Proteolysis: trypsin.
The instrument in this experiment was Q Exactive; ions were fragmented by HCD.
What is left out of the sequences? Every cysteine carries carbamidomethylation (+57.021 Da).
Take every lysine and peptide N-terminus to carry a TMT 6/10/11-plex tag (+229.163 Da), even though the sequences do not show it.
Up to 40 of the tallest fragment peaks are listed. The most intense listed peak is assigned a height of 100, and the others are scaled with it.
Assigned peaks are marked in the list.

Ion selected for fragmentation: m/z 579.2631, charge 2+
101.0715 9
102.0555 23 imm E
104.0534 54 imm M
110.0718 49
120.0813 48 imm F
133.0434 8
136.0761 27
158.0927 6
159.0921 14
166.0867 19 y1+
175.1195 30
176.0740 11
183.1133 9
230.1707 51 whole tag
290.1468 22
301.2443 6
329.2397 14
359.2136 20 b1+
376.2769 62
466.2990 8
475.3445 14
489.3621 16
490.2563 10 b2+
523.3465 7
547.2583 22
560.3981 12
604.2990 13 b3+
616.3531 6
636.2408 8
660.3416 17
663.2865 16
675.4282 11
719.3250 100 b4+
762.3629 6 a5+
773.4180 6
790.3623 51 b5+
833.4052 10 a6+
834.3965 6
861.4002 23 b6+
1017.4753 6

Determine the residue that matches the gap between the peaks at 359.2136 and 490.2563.
Peak-to-peak difference 131.0427; matches methionine (M), residue mass 131.0405.

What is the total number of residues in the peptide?
The peptide has 8 residues.

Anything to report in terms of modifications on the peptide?
Modifications to report: none.

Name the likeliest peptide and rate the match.
EMNDAAMF, 99%

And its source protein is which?
Adenylyl cyclase-associated protein 1 (CAP1, Q01518), residues 156 to 163.

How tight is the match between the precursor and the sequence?
Computed m/z 579.2621, giving +1.8 ppm error.

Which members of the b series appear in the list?
b1, b2, b3, b4, b5 and b6.

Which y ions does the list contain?
y1.